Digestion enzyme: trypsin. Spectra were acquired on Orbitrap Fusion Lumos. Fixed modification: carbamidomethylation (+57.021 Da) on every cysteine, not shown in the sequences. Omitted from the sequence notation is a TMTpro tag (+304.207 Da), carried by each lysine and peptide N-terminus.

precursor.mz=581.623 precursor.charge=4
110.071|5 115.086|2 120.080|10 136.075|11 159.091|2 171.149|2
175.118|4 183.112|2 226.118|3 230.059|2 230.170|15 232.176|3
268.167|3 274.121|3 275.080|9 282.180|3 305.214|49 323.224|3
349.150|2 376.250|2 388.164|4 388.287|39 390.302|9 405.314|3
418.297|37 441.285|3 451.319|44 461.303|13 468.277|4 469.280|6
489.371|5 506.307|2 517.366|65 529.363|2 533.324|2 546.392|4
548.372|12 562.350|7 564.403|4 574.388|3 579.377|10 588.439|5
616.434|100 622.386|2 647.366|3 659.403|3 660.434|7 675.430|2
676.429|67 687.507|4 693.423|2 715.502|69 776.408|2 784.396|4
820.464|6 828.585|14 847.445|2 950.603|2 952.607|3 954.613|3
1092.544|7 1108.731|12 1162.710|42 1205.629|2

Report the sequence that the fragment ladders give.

The precursor ion at m/z 581.623 carries charge 4+, so its neutral mass is 2322.463 Da.

y series from the C-terminal end, starting value H2O + H+ (19.018):
y1 451.319: +432.301 = K(+304.21)
y2 579.377: +128.058 = Q
y3 676.429: +97.052 = P
y4 1108.731: +432.302 = K(+304.21)
From: last y ion; to: whole peptide (MH+); difference: 1214.74 = unidentified residues

b series, read from the N-terminus, beginning at a proton (1.007):
b1 418.297: +417.290 = L/I with the terminal +304.21
b2 517.366: +99.069 = V
b3 616.434: +99.068 = V
b4 715.502: +99.068 = V
b5 828.585: +113.083 = L/I

Given the precursor mass, the b ion at 828.585 and the y ion at 1108.731 break bonds that are 387.16 apart: unidentified residues

So far the sequence reads LVVVL{387.16}KPQK, with masses in place of the unread parts. Each L may be isoleucine.

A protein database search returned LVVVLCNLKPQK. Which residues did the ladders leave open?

The gap of 387.16 is C(+57.02)NL, calculated 387.158.
Total: 2322.464 Da calculated, 2322.463 Da from the precursor.

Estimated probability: 99%
Peak identities: int. PQ (226.118) | int. LC (274.121) | int. CN (275.080) | intact tag (305.214) | int. LCN (388.164) | a1 (390.302) | b1 (418.297) | y1 (451.319) | a2 (489.371) | b2 (517.366) | int. LK (546.392) | y2-NH3 (562.350) | y2 (579.377) | a3 (588.439) | b3 (616.434) | y3-NH3 (659.403) | int. NLK (660.434) | y3 (676.429) | a4 (687.507) | b4 (715.502) | int. CNLK (820.464) | b5 (828.585) | y4 (1108.731)